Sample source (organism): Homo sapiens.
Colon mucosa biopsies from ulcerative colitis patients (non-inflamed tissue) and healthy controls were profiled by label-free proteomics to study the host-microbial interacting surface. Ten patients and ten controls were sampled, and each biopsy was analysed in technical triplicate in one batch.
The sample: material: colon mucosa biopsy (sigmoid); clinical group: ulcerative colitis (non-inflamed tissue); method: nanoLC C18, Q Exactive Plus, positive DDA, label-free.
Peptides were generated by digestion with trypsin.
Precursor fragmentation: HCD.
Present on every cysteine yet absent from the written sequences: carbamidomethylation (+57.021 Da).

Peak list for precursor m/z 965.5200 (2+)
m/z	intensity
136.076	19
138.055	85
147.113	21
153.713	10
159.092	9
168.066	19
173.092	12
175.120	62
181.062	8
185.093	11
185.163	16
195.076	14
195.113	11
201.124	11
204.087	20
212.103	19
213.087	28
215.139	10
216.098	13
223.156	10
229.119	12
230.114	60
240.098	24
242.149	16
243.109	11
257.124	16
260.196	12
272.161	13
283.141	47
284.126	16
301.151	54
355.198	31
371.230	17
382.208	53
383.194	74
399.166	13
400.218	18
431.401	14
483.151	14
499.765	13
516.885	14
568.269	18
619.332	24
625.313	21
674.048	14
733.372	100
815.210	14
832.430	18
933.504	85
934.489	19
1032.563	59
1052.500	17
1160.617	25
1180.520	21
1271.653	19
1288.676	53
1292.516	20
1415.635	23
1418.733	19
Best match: QTAVLQQQVTVNTEELK isolated at M+1
Certainty: fairly confident, 90%
PTMs: none
Chemical formula: C82H141N23O30
Intensity explained: 51%
From protein: Keratin, type I cytoskeletal 20 (KRT20, P35900)
Species: Homo sapiens
Order taken from the database: Q1-T2, L5-Q6, V9-V11, T13-E15
Annotated peaks: 147.113 (y1); 173.092 (internal TA); 201.124 (internal VT); 212.103 (b2-H2O); 213.087 (b2-NH3); 216.098 (internal NT); 230.114 (b2); 242.149 (internal LQ); 257.124 (internal QQ); 260.196 (y2); 272.161 (internal TAV); 283.141 (b3-H2O); 284.126 (b3-NH3); 301.151 (b3); 371.230 (y3-H2O); 382.208 (b4-H2O); 383.194 (b4-NH3); 400.218 (b4); 619.332 (y5); 733.372 (y6); 1032.563 (y9); 1160.617 (y10); 1271.653 (y11-NH3); 1288.676 (y11)